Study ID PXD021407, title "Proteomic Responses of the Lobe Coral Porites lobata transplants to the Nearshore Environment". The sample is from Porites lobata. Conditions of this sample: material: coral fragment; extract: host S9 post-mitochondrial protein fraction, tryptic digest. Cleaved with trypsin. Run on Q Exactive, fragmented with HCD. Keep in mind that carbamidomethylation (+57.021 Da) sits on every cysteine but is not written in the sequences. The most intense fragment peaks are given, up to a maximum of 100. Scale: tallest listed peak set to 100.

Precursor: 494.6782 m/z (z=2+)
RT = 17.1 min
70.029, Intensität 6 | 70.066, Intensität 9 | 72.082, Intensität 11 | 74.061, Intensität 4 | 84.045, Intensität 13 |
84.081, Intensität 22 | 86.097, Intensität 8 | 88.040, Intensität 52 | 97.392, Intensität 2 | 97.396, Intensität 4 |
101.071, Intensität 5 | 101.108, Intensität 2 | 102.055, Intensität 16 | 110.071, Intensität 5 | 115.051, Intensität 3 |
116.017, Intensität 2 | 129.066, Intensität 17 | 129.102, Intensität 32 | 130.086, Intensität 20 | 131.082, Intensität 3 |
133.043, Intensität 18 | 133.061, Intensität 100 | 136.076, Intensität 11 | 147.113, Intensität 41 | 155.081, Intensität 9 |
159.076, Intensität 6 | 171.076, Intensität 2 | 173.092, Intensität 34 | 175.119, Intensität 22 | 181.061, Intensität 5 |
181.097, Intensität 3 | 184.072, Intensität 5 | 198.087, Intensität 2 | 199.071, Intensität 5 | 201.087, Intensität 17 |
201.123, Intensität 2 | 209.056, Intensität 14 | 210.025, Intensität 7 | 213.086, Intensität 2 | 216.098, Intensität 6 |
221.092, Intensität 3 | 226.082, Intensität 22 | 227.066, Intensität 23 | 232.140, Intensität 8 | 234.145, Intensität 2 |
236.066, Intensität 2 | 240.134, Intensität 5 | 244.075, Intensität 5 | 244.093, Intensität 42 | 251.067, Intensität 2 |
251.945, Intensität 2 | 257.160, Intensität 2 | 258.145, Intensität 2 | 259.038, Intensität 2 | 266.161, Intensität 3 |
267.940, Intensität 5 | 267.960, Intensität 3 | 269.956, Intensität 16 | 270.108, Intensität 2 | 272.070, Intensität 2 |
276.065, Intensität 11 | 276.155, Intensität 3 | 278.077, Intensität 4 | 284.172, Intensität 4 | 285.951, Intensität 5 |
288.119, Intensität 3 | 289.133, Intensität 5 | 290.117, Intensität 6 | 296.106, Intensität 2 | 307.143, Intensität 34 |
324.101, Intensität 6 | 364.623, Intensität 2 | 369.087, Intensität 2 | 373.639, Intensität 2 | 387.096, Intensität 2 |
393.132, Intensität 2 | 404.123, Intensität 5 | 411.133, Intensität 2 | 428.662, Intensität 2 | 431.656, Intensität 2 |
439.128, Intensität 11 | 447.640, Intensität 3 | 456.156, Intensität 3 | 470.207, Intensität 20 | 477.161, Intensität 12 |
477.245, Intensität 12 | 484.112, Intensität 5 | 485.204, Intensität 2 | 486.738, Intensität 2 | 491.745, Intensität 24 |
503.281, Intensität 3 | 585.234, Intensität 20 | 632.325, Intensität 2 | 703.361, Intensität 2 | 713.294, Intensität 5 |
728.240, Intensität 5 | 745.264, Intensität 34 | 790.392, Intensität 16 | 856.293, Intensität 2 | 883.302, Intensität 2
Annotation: 147.11 is y1 | 307.14 is y2 | 470.21 is y3 | 585.23 is y4 | 745.26 is y5 | 244.09 is b2 | 404.12 is b3 | 129.10 is y1-H2O | 130.09 is y1-NH3 | 289.13 is y2-H2O | 290.12 is y2-NH3 | 728.24 is y5-NH3 | 364.62 is y5-NH3^2 | 856.29 is y6-NH3 | 226.08 is b2-H2O | 227.07 is b2-NH3 | 387.10 is b3-NH3 | 88.04 is a1 | 216.10 is a2 | 439.13 is internal CDY | 84.05 is imm Q-NH3 | 84.08 is imm K-NH3 | 101.07 is imm Q | 101.11 is imm K | 133.04 is imm C(cam) | 136.08 is imm Y
Putative peptide: DQCDYCK (confidence 0.99)
Modified residues: only the fixed ones
Formula: C38H57N11O16S2
Mass error: -0.8 ppm
Share of listed intensity explained: 46%
Bonds covered: 5 of 6
Protein: Chitin-binding type-2 domain-containing protein (PLOB_00037389, A0ABN8P9A9)
Organism: Porites lobata
Order not fixed by the main ion series: D1-Q2